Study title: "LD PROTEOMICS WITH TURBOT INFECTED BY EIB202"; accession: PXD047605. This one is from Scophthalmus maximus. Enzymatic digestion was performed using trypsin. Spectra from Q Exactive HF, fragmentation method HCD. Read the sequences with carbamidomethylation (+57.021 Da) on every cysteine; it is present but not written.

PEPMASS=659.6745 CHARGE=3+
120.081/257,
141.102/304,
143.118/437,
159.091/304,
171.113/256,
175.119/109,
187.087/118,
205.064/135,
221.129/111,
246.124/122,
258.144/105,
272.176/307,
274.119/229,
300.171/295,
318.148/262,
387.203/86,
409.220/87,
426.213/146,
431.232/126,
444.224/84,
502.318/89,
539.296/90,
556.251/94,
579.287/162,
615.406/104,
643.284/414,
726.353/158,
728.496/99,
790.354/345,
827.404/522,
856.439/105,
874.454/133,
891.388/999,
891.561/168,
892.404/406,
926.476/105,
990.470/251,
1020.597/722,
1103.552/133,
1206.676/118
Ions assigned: [(175.119, "y1 +R"), (409.220, "y3 +AY"), (556.251, "y4 +M(ox)"), (643.284, "y5 +S"), (790.354, "y6 +F"), (990.470, "y8 +VT"), (1103.552, "y9 +L"), (171.113, "b2 +GL"), (258.144, "b3 +S"), (444.224, "b4 +W"), (874.454, "b8"), (579.287, "y5-CH4SO"), (726.353, "y6-CH4SO"), (827.404, "y7-CH4SO"), (926.476, "y8-CH4SO"), (426.213, "b4-H2O"), (539.296, "b5-H2O"), (856.439, "b8-H2O"), (143.118, "a2"), (205.064, "int GM(ox)"), (246.124, "int SW-CO"), (272.176, "int WI-CO"), (274.119, "int SW"), (300.171, "int WI"), (318.148, "int LGM(ox)"), (387.203, "int LSW"), (431.232, "int ILGM(ox)"), (120.081, "Imm-F"), (159.091, "Imm-W")]
Peptide matches: {"GLSWILGM(ox)LVTFSM(ox)AYR": 0.90}
Mods: oxidation on M8 and oxidation on M14
Molecular formula: C91H141N21O24S2
Error: +5.9 ppm
Share of listed intensity explained: 64%
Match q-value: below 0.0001
Protein match: Microsomal glutathione S-transferase 1 (MGST1, A0A2U9BAV4)
Residues: 127-143
Species: Scophthalmus maximus
Neutral mass: 1976.002 Da